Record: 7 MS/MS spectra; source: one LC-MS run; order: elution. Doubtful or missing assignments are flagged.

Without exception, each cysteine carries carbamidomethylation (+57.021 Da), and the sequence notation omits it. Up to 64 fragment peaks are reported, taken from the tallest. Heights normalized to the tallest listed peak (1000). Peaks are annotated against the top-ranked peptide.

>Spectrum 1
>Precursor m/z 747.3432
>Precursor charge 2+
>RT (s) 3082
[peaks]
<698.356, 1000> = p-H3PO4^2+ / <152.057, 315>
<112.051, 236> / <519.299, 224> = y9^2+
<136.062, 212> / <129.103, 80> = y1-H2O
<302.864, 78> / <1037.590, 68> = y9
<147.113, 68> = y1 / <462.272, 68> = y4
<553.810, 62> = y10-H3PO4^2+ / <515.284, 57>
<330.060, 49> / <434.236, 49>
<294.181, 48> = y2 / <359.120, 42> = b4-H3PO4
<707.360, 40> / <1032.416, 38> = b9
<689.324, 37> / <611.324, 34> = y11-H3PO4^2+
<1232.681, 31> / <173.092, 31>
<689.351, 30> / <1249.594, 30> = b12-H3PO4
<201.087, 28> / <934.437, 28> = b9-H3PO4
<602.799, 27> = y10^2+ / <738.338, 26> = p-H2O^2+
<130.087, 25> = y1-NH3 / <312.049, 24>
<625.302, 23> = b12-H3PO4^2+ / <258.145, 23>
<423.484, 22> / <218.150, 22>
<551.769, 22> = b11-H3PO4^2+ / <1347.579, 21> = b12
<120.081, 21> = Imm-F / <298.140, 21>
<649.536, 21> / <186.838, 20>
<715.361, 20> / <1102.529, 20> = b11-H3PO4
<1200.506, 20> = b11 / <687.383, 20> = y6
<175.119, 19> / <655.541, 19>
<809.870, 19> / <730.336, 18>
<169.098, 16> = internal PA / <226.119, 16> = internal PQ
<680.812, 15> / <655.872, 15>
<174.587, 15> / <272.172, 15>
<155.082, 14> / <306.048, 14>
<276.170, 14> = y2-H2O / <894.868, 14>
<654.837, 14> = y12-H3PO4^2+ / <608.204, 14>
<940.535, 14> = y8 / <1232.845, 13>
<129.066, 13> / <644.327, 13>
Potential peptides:
1. SSDS(ph)PPRPQPAFK [very high]

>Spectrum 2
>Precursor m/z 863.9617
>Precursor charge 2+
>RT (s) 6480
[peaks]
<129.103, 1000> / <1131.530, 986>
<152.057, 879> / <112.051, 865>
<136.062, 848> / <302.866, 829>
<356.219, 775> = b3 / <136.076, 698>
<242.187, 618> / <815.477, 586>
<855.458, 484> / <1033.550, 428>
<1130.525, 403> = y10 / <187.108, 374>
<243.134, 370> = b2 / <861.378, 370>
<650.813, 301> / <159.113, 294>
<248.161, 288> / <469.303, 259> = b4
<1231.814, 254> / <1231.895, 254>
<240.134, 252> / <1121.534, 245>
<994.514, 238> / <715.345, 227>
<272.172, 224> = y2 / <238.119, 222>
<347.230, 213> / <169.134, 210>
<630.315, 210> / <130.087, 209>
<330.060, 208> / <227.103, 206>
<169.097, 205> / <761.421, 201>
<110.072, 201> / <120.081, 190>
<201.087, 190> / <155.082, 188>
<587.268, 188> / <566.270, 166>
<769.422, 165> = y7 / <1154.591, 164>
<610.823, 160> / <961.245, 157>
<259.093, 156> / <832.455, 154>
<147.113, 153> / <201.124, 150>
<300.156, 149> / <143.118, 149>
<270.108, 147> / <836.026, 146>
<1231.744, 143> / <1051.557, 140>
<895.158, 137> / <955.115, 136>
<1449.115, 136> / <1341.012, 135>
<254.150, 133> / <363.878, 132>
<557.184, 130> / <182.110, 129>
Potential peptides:
1. ELILKPPS(ph)PISEAPR [moderate]

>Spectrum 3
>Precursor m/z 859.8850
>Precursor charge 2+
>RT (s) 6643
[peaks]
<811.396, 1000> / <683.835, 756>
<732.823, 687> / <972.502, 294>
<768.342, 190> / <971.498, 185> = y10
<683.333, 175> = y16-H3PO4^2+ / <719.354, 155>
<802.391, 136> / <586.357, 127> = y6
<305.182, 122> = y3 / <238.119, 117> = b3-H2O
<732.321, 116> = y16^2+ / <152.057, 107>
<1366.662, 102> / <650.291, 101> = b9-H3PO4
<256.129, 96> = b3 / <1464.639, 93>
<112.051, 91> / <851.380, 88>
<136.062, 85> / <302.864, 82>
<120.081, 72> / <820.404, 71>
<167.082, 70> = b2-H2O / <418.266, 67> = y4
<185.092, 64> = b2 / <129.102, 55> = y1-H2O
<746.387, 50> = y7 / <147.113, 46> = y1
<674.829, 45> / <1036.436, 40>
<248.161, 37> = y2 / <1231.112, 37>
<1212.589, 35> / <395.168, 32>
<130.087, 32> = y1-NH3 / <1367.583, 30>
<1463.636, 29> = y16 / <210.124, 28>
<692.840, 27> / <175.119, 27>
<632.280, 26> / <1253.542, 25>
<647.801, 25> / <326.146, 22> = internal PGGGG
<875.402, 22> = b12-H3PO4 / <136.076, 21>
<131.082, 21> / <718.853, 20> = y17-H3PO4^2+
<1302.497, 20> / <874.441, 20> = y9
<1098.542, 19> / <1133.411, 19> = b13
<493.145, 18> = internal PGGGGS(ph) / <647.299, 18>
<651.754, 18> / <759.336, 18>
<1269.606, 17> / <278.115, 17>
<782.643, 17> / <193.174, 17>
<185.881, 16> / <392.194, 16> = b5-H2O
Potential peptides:
1. PSAPGGGGS(ph)PGACPALGTK [very high]

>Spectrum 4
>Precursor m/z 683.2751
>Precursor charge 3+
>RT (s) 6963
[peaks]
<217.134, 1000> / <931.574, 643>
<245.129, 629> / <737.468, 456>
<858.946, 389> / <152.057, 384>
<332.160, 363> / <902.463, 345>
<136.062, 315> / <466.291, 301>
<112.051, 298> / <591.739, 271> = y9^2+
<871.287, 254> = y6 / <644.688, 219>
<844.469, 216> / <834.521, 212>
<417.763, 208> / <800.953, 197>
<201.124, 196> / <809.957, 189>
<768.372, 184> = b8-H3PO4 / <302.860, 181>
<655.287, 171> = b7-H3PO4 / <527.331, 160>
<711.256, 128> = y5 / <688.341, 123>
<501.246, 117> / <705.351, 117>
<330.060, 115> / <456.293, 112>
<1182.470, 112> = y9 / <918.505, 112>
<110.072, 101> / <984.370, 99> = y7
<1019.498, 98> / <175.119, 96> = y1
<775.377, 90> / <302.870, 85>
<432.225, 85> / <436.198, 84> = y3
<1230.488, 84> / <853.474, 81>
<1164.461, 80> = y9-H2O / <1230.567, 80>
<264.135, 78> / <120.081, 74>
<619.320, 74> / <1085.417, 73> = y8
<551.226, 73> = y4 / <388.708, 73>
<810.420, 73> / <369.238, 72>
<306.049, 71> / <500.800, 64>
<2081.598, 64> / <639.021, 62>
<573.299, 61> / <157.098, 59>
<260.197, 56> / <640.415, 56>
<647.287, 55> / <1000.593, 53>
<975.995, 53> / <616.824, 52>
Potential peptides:
1. SCLS(ph)PGALPTLCCDTCR [low]
2. S(ph)CLSPGALPTLCCDTCR [low]

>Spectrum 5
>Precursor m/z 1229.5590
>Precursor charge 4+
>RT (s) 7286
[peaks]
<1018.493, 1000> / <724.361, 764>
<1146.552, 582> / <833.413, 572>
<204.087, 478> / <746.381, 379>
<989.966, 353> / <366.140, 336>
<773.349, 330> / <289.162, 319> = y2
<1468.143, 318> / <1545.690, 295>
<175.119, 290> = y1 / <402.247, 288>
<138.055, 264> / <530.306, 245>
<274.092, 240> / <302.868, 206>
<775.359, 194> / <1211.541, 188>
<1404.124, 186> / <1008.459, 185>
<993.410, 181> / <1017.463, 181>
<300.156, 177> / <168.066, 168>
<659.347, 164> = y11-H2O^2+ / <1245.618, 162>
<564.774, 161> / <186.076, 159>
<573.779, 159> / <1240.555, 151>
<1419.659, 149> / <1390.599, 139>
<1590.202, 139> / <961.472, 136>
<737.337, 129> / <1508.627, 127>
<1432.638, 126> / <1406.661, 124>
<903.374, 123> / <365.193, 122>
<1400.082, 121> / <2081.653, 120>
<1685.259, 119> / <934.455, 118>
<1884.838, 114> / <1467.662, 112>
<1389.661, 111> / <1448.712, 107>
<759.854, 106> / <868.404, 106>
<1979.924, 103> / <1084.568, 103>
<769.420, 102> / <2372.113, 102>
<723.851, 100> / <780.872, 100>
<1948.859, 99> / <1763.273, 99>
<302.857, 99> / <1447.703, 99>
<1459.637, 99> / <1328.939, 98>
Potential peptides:
1. SSDLEDNRSEDSVRPWTCPKCFAHYDVQSILFDLNEAIMNR [very low]

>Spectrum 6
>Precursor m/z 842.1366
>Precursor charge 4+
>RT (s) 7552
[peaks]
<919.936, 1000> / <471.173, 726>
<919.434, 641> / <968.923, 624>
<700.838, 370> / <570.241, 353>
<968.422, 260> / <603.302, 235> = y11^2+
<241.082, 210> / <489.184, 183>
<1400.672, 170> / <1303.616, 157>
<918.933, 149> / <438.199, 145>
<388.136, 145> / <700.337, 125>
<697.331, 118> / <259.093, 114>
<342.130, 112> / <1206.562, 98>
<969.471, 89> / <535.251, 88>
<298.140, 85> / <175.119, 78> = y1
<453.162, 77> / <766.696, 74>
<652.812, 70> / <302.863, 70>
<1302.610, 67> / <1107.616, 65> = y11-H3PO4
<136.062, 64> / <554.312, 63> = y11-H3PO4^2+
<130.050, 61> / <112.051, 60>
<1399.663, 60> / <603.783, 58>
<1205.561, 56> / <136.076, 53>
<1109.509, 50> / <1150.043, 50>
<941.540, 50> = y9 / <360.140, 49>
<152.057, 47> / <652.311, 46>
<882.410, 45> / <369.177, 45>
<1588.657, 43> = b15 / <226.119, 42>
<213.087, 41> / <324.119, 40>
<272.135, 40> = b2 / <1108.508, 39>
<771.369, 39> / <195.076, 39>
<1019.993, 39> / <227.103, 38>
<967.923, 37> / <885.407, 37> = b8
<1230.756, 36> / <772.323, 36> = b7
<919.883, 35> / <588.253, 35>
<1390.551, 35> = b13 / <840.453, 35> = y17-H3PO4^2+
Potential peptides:
1. RDPSSNDIN(deam)GGM(ox)EPTPSTVSTPS(ph)PSADLLGLR [moderate]

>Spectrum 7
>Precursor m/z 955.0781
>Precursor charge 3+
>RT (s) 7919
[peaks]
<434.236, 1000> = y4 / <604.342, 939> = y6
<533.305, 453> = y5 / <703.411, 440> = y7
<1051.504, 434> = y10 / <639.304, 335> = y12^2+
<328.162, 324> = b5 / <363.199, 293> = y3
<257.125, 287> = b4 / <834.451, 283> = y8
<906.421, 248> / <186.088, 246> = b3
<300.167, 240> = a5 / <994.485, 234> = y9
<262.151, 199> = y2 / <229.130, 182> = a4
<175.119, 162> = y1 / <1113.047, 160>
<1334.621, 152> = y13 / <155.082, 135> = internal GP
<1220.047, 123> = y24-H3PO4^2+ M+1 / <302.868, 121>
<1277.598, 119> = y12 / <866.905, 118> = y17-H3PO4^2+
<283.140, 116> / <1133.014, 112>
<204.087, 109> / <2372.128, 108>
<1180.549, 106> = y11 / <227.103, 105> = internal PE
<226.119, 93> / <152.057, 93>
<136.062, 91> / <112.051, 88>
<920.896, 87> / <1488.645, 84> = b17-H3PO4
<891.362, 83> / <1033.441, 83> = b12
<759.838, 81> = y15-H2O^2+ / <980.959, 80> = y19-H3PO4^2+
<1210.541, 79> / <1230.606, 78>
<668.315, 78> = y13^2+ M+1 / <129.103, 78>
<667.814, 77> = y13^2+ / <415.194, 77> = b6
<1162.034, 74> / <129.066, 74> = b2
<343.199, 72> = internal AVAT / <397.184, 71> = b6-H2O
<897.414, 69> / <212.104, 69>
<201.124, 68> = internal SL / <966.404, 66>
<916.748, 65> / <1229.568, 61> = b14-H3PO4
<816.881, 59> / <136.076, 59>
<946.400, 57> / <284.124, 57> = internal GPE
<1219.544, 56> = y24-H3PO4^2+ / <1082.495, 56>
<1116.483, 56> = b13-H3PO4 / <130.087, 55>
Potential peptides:
1. GAGAASSTDSLDT(ph)LSN(deam)GPEGCMVAVATSR [high]

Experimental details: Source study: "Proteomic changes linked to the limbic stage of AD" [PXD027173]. This sample is of Homo sapiens origin. Sample conditions: material: brain tissue, entorhinal cortex; clinical group: Alzheimer's disease (Braak stage III-IV); extract: Fe(III)-IMAC phosphopeptide enrichment. Peptides were generated by digestion with trypsin. Run on Q Exactive HF, fragmented with HCD.